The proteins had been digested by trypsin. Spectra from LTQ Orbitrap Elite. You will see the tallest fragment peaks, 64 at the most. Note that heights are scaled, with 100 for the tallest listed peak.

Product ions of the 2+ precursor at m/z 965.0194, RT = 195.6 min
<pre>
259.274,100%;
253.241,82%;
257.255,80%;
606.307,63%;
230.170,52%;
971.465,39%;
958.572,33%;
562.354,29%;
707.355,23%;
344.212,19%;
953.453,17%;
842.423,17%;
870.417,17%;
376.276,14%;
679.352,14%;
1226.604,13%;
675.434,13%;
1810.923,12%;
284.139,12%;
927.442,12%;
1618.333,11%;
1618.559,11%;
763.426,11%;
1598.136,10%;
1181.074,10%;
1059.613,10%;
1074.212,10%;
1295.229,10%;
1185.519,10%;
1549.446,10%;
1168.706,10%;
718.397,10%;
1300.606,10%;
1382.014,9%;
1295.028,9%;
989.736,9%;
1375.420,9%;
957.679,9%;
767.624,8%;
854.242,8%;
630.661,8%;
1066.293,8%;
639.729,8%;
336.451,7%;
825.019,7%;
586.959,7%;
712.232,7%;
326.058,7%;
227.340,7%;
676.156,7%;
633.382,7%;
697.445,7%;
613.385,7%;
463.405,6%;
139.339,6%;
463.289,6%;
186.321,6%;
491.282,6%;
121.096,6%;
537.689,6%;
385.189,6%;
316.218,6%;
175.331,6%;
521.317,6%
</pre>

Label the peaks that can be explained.
376.276: y1 +K[TMT6plex]; 562.354: y2 +W; 675.434: y3 +L; 958.572: y5 +PW; 1059.613: y6 +T; 344.212: b1 +[TMT6plex]-N; 491.282: b2 +F; 606.307: b3 +D; 707.355: b4 +T; 870.417: b5 +Y; 971.465: b6 +T; 953.453: b6-H2O; 316.218: a1; 463.289: a2; 842.423: a5; 385.189: int(TPW); 230.170: intact tag

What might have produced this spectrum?
[TMT6plex]-NFDTYTPWLWK[TMT6plex]
Probability: 0.99
Runners-up: none close

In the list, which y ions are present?
y1, y2, y3, y5 and y6.

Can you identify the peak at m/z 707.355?
m/z 707.355 is assigned as b4, that is, the first 4 residues (NFDT), charge 1+.

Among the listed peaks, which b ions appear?
b1, b2, b3, b4, b5 and b6.

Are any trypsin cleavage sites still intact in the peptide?
Missed sites: 0.